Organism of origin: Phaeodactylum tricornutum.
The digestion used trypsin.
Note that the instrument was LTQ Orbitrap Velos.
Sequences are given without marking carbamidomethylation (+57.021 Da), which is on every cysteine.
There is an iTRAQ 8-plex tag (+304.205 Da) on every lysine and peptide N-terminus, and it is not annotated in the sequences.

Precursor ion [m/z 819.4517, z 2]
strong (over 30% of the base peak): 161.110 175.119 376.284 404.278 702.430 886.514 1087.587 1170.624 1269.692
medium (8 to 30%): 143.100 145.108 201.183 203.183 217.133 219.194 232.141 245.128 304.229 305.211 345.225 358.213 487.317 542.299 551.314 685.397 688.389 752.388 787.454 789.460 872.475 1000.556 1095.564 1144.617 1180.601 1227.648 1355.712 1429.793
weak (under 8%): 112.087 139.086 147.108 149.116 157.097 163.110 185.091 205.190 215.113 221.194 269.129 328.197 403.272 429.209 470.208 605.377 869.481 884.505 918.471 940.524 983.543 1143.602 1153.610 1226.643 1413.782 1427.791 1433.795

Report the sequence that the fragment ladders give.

Precursor (2+) at m/z 819.4517: neutral mass 1636.889 Da.

In the y series, reading runs from the C-terminus and begins at water plus a proton (19.018):
y1 175.119: +156.101 = R
y2 232.141: +57.022 = G
y3 345.225: +113.084 = L/I
y5 605.377: +260.152 = a gap, perhaps F + L/I
y6 702.430: +97.053 = P
y7 789.460: +87.030 = S
y8 886.514: +97.054 = P
y9 1000.556: +114.042 = N
y10 1087.587: +87.031 = S
Difference between MH+ and the last y ion: 550.31 = a gap, perhaps M(+15.99) + V, after taking off the terminal +304.21

b series from the N-terminal end, starting value H+ (1.007):
b1 404.278: +403.271 = V with the terminal +304.21
b2 551.314: +147.036 = M(+15.99)
b4 752.388: +201.074 = a gap, perhaps N + S
b 1180.601: +428.213 = residues not identified by this step

From b 1180.601, y 605.377 and the neutral mass: 147.07 = F
From b 1180.601, y 345.225 and the neutral mass: 113.08 = L/I

The peptide in the match is VM(+15.99)SNPSPFLLGR, at 1636.891 Da by calculation. Telling L from I takes more than these masses.

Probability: 99%
Matched peaks:
1170.624  y(11)-CH4SO
886.514  y(8)
404.278  b(1)
376.284  a(1)
1087.587  y(10)
702.430  y(6)
175.119  y(1)
1000.556  y(9)
787.454  prec-CH4SO++
305.211  intact tag
688.389  b(4)-CH4SO
358.213  internal PFL
345.225  y(3)
487.317  b(2)-CH4SO
232.141  y(2)
789.460  y(7)
542.299  internal PSPFL
685.397  y(6)-NH3
752.388  b(4)
551.314  b(2)
872.475  b(6)-CH4SO
1180.601  b(8)
328.197  y(3)-NH3
869.481  y(8)-NH3
215.113  y(2)-NH3
112.087  imm. R-NH3
605.377  y(5)
918.471  b(6)-H2O